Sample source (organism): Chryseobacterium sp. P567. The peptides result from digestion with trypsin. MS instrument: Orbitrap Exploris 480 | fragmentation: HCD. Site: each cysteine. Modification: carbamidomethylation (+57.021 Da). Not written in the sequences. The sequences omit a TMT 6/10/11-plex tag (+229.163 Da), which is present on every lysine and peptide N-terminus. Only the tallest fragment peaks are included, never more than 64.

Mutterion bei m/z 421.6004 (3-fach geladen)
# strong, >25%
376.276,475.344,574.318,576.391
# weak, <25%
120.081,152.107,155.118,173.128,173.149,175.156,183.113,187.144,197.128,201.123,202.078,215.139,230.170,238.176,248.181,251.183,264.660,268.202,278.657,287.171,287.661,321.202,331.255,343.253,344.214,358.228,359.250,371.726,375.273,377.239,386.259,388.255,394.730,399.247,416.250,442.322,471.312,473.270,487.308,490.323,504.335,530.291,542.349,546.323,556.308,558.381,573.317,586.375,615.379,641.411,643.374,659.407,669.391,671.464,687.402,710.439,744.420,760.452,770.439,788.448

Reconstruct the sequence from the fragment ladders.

Neutral precursor mass: 1261.779 Da, from m/z 421.6004 at charge 3+.

The y-ion series, read from the C-terminus, with a start of 19.018 (water plus a proton):
y1 376.276: +357.258 = K(+229.16)
y2 475.344: +99.068 = V
y3 576.391: +101.047 = T
The whole peptide (MH+) lies 686.40 above the last y ion, matching a stretch of undetermined residues

With a proton (1.007) as the starting point, the b ladder from the N-terminus reads:
b1 416.250: +415.243 = W with the terminal +229.16
b2 473.270: +57.020 = G
b3 574.318: +101.048 = T
b4 687.402: +113.084 = L/I
b5 788.448: +101.046 = T
From the last b ion to the whole peptide (MH+ - H2O): 456.33 = a gap consistent with K(+229.16) + V

Match: WGTLTVK, calculated mass 1261.780 Da. The masses do not tell L from I, so that choice is not read from the ladders.

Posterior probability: 0.99
Assigned peaks: y1+ (376.276); y2+ (475.344); y2++ (238.176); y3+ (576.391); b1+ (416.250); b2+ (473.270); b3+ (574.318); b4+ (687.402); b5+ (788.448); y1-NH3+ (359.250); y3-H2O+ (558.381); y4-H2O+ (671.464); b3-H2O+ (556.308); b4-H2O+ (669.391); b5-H2O+ (770.439); a1+ (388.255); a3+ (546.323); a4+ (659.407); a5+ (760.452); int. TV-CO (173.128); int. TV-H2O (183.113); int. TL-CO (187.144); int. TL-H2O (197.128); int. TV (201.123); int. TL (215.139); whole tag (230.170)